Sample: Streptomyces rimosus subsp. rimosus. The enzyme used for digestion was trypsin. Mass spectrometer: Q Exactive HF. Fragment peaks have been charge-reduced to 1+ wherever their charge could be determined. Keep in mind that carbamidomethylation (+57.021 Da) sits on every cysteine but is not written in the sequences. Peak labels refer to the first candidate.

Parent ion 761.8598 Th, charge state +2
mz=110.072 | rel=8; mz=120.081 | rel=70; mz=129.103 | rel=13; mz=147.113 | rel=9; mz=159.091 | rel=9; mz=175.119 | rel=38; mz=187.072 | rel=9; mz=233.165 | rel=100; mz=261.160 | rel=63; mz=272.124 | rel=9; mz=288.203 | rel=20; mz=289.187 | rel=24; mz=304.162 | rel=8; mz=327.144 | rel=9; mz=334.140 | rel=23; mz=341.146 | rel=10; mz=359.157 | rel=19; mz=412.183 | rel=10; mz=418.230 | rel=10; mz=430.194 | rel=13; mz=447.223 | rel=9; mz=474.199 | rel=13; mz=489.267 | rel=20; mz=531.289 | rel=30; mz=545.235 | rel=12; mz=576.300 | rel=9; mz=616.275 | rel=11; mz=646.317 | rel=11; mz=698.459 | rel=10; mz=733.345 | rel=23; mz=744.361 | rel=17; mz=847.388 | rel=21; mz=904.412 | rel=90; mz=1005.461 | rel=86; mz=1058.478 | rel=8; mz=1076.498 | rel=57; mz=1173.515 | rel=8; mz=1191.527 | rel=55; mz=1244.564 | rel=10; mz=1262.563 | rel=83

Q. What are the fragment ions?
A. imm F 120.081 | y1+ 175.119 | internal AD 187.072 | a2+ 233.165 | b2+ 261.160 | y2+ 304.162 | internal FAD 334.140 | internal ADAT 359.157 | internal SDNL 430.194 | b4+ 447.223 | y4+ 531.289 | y5+ 646.317 | y6+ 733.345 | y7+ 847.388 | y8+ 904.412 | y9+ 1005.461 | y10-H2O+ 1058.478 | y10+ 1076.498 | y11-H2O+ 1173.515 | y11+ 1191.527 | y12+ 1262.563

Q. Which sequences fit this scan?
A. LFADATGNSDNLER 99%

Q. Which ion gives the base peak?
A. m/z 233.165 is due to a2+, that is, the first 2 residues (LF), charge 1+, minus CO.

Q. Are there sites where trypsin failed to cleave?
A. No site was missed.